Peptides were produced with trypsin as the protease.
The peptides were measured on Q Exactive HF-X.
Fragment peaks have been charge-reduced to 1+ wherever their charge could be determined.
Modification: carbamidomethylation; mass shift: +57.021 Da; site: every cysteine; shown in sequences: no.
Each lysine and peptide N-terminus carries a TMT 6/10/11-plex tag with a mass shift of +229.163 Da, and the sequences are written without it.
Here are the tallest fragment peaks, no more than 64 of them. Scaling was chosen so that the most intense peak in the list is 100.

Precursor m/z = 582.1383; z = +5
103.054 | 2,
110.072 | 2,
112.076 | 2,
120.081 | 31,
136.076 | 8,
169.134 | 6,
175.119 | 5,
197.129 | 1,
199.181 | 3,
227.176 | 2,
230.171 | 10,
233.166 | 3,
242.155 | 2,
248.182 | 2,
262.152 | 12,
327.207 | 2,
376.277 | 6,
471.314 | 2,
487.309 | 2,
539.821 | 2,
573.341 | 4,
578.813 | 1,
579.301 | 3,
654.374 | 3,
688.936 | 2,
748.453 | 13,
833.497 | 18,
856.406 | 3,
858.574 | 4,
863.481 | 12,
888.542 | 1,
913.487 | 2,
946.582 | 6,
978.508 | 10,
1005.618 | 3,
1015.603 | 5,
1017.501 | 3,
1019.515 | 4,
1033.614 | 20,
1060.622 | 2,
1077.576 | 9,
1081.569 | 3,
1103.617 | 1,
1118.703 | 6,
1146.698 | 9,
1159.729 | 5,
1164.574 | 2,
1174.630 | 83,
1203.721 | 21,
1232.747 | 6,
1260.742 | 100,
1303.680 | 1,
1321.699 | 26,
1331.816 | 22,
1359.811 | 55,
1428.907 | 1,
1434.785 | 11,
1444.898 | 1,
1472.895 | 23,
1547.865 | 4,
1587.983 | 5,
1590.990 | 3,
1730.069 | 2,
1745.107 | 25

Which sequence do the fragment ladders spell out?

Precursor m/z 582.1383 at 5+ works out to 2905.655 Da neutral mass.

y ions, from the C-terminus, starting at water plus a proton (19.018):
y1 175.119: +156.101 = R
y2 262.152: +87.033 = S
y4 748.453: +486.301 = perhaps E + K(+229.16) (order unknown)
y5 863.481: +115.028 = D
y6 978.508: +115.027 = D
y7 1077.576: +99.068 = V
y8 1174.630: +97.054 = P
y9 1321.699: +147.069 = F
y10 1434.785: +113.086 = L/I
y11 1547.865: +113.080 = L/I
Gap between the last y ion and the whole peptide (MH+): 1358.80 = a stretch that the mass alone does not identify

b series (read from the N-terminus; start 1.007, a proton):
b(n) 833.497: +832.490 = a stretch that the mass alone does not identify
b(n) 946.582: +113.085 = L/I
b(n) 1033.614: +87.032 = S
b(n) 1146.698: +113.084 = L/I
b(n) 1203.721: +57.023 = G
b(n) 1260.742: +57.021 = G
b(n) 1359.811: +99.069 = V
b(n) 1472.895: +113.084 = L/I

Putting the steps together: [gap 832.490]LSLGGVLLFPVDD[gap 486.301]SR. This is not a full sequence. Read L as L or I.

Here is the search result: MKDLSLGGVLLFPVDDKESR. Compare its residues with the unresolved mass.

[+229.1629]-MK[+229.1629]D accounts for the 832.490 gap (calc. 832.488).
K[+229.1629]E accounts for the 486.301 gap (calc. 486.300).
Total: 2905.656 Da calculated, 2905.655 Da from the precursor.

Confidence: near certain, 99%
Matched peaks:
175.12: y1
262.15: y2
748.45: y4
863.48: y5
978.51: y6
1077.58: y7
1174.63: y8
1321.70: y9
1434.79: y10
1547.87: y11
654.37: y16^3
833.50: b3
946.58: b4
1033.61: b5
1146.70: b6
1203.72: b7
1260.74: b8
1359.81: b9
1472.90: b10
578.81: y8-H2O^2
579.30: y8-NH3^2
1303.68: y9-H2O
1015.60: b5-H2O
1005.62: a5
1118.70: a6
1232.75: a8
1331.82: a9
1444.90: a10
169.13: internal PV-CO
197.13: internal PV
199.18: internal LL-CO
227.18: internal LL
487.31: internal KE
913.49: internal PVDDKE
120.08: imm. F
230.17: tag ion